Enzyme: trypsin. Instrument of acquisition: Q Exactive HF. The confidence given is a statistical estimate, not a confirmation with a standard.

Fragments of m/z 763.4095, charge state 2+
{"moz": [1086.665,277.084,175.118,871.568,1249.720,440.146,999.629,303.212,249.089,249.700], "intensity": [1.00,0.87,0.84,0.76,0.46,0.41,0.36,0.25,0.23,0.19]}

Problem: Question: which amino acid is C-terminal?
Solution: R = arginine.

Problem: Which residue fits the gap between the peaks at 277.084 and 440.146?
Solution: Here the gap is 163.062, a match for tyrosine (Y) with its residue mass of 163.063.

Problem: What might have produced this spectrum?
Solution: M[+15.9949]EYSQTQLLLKR
P(correct): 90%

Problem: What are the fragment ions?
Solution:
ion	m/z
y1	175.118
a2	249.089
b2	277.084
y2	303.212
b3	440.146
y7	871.568
y8	999.629
y9	1086.665
y10	1249.720

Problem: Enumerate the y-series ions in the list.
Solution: y1, y2, y7, y8, y9 and y10.